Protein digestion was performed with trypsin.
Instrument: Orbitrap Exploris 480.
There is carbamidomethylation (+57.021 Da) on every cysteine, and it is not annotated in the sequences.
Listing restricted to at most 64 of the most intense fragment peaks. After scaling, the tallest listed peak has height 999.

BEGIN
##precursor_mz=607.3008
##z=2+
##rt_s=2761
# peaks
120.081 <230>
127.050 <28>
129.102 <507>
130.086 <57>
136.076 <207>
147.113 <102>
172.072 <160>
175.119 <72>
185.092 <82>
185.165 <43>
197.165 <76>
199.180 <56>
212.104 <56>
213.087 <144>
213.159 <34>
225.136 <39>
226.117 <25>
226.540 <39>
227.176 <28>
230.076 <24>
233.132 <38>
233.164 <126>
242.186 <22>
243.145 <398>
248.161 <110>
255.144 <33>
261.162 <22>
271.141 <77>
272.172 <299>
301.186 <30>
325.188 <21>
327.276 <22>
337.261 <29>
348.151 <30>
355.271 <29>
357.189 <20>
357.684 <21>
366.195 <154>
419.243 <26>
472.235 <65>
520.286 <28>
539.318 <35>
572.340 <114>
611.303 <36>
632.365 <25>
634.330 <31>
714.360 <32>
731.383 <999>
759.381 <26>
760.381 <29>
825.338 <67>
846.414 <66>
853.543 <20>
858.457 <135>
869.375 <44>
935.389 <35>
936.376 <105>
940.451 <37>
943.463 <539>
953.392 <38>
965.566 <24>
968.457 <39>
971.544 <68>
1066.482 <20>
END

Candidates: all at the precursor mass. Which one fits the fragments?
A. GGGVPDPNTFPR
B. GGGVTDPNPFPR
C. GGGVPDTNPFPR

Answer: A

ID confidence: 99%
Matched peaks: {"175.12": "y1", "272.17": "y2", "419.24": "y3", "520.29": "y4", "634.33": "y5", "731.38": "y6", "366.20": "y6^2", "846.41": "y7", "943.46": "y8", "472.24": "y8^2", "172.07": "b3", "271.14": "b4", "255.14": "y2-NH3", "714.36": "y6-NH3", "357.19": "y6-H2O^2", "357.68": "y6-NH3^2", "243.15": "a4", "185.09": "int. PD-CO", "212.10": "int. PN", "213.09": "int. PD", "120.08": "immonium F"}